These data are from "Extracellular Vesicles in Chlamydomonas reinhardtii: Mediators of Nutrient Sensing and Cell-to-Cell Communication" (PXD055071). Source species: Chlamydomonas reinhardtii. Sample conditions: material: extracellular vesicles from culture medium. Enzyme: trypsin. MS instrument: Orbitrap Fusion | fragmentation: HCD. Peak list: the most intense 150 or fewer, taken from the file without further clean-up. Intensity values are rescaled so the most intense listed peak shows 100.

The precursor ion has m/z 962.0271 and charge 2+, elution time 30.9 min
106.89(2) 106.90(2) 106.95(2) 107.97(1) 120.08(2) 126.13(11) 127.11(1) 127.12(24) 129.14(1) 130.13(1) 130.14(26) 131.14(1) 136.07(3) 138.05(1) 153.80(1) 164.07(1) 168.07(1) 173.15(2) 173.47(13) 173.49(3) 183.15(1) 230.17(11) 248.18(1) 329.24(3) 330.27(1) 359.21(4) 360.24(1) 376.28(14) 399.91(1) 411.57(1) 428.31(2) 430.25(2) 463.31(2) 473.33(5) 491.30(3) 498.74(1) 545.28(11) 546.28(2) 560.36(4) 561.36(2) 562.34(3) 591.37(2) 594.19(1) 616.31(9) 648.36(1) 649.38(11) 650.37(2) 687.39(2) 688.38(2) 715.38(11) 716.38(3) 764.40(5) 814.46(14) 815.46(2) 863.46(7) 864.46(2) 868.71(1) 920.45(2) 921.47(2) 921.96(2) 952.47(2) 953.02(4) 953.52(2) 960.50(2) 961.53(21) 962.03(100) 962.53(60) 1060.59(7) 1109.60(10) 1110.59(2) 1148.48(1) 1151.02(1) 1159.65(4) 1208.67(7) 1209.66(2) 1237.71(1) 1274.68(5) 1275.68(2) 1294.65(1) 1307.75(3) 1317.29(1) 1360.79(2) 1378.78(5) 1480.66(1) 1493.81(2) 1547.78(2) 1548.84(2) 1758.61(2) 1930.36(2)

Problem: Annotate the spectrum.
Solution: y1 +K[TMT6plex] = 376.28 | y2 +D = 491.30 | y3 +A = 562.34 | y4 +S = 649.38 | y5 +D = 764.40 | y6 +V = 863.46 | y8 +FV = 1109.60 | y9 +V = 1208.67 | y10 +V = 1307.75 | y11 +A = 1378.78 | y12 +D = 1493.81 | b1 +[TMT6plex]-E = 359.21 | b2 +A = 430.25 | b3 +D = 545.28 | b4 +A = 616.31 | b5 +V = 715.38 | b6 +V = 814.46 | b8 +FV = 1060.59 | b9 +V = 1159.65 | b10 +D = 1274.68 | b13 +SAD = 1547.78 | y11-H2O = 1360.79 | a5 = 687.39 | prec-H2O^2+ = 953.02 | prec^2+ = 962.03 | immonium F = 120.08 | intact tag = 230.17 | tag reporter = 126.13 | tag reporter = 127.12 | tag reporter = 129.14 | tag reporter = 130.13 | tag reporter = 130.14 | tag reporter = 131.14 | b3 isotope = 546.28 | b5 isotope = 716.38 | b6 isotope = 815.46 | prec-H2O^2+ isotope = 953.52 | prec^2+ isotope = 962.53 | y8 isotope = 1110.59 | b10 isotope = 1275.68

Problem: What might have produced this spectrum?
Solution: [TMT6plex]-EADAVVFVVDSADK[TMT6plex]
ID confidence: high
Close rivals: none in contention

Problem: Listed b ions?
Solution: b1, b2, b3, b4, b5, b6, b8, b9, b10 and b13.

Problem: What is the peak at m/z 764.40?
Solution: For m/z 764.40, the assignment is y5: the last 5 residues (DSADK), charge 1+.